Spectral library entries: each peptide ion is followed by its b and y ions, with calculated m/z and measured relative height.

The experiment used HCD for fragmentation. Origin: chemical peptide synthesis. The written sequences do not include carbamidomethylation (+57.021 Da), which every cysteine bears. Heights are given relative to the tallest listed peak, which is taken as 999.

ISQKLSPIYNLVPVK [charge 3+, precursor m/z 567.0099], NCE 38
mz:147.113 ab:260 <y1>
mz:201.123 ab:110 <b2>
mz:246.181 ab:90 <y2>
mz:329.182 ab:20 <b3>
mz:343.234 ab:999 <y3>
mz:377.727 ab:70 <b7++>
mz:442.302 ab:150 <y4>
mz:457.277 ab:90 <b4>
mz:555.386 ab:40 <y5>
mz:570.361 ab:40 <b5>
mz:572.822 ab:10 <b10++>
mz:657.393 ab:140 <b6>
mz:669.429 ab:100 <y6>
mz:754.446 ab:50 <b7>
mz:832.493 ab:110 <y7>
mz:867.530 ab:80 <b8>
mz:1042.630 ab:20 <y9>
mz:1129.662 ab:20 <y10>

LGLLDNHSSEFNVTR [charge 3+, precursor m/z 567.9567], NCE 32
mz:171.113 ab:390 <b2>
mz:175.119 ab:170 <y1>
mz:276.167 ab:150 <y2>
mz:284.197 ab:250 <b3>
mz:375.235 ab:100 <y3>
mz:489.278 ab:200 <y4>
mz:512.308 ab:10 <b5>
mz:538.760 ab:280 <y9++>
mz:595.781 ab:280 <y10++>
mz:653.295 ab:440 <y11++>
mz:664.318 ab:10 <b12++>
mz:709.837 ab:709 <y12++>
mz:763.410 ab:10 <b7>
mz:765.389 ab:100 <y6>
mz:766.379 ab:320 <y13++>
mz:794.889 ab:999 <y14++>
mz:852.421 ab:330 <y7>
mz:939.453 ab:569 <y8>
mz:1066.516 ab:20 <b10>
mz:1076.512 ab:120 <y9>
mz:1190.555 ab:40 <y10>
mz:1305.582 ab:50 <y11>

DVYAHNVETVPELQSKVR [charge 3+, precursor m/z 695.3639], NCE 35
mz:175.119 ab:180 <y1>
mz:215.103 ab:150 <b2>
mz:274.187 ab:50 <y2>
mz:309.190 ab:10 <y5++>
mz:365.732 ab:100 <y6++>
mz:378.166 ab:70 <b3>
mz:400.190 ab:20 <b7++>
mz:402.282 ab:50 <y3>
mz:430.253 ab:50 <y7++>
mz:449.203 ab:30 <b4>
mz:464.712 ab:30 <b8++>
mz:478.780 ab:839 <y8++>
mz:489.314 ab:260 <y4>
mz:515.235 ab:40 <b9++>
mz:528.314 ab:20 <y9++>
mz:586.262 ab:160 <b5>
mz:617.373 ab:300 <y5>
mz:700.305 ab:230 <b6>
mz:730.457 ab:400 <y6>
mz:799.373 ab:190 <b7>
mz:818.444 ab:20 <y14++>
mz:859.500 ab:200 <y7>
mz:928.416 ab:190 <b8>
mz:956.552 ab:999 <y8>
mz:1029.464 ab:120 <b9>
mz:1055.621 ab:30 <y9>
mz:1128.532 ab:30 <b10>
mz:1156.668 ab:30 <y10>
mz:1285.711 ab:10 <y11>

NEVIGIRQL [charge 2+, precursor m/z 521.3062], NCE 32
mz:132.102 ab:30 <y1>
mz:244.093 ab:669 <b2>
mz:260.160 ab:30 <y2>
mz:343.161 ab:430 <b3>
mz:416.262 ab:100 <y3>
mz:456.245 ab:20 <b4>
mz:529.346 ab:80 <y4>
mz:586.367 ab:809 <y5>
mz:699.451 ab:999 <y6>
mz:782.452 ab:20 <b7>
mz:798.520 ab:599 <y7>
mz:927.562 ab:10 <y8>

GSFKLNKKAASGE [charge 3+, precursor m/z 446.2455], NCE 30
mz:145.061 ab:260 <b2>
mz:148.060 ab:999 <y1>
mz:205.082 ab:410 <y2>
mz:292.114 ab:80 <y3>
mz:345.693 ab:10 <y7++>
mz:363.151 ab:20 <y4>
mz:388.227 ab:20 <b7++>
mz:402.714 ab:10 <y8++>
mz:420.224 ab:50 <b4>
mz:434.188 ab:10 <y5>
mz:452.274 ab:70 <b8++>
mz:459.256 ab:50 <y9++>
mz:487.793 ab:100 <b9++>
mz:523.311 ab:549 <b10++>
mz:533.308 ab:150 <b5>
mz:562.283 ab:140 <y6>
mz:566.827 ab:370 <b11++>
mz:595.338 ab:629 <b12++>
mz:596.838 ab:569 <y11++>
mz:640.354 ab:80 <y12++>
mz:647.351 ab:60 <b6>
mz:690.378 ab:40 <y7>
mz:775.446 ab:30 <b7>
mz:804.421 ab:50 <y8>
mz:917.505 ab:70 <y9>
mz:1045.600 ab:20 <y10>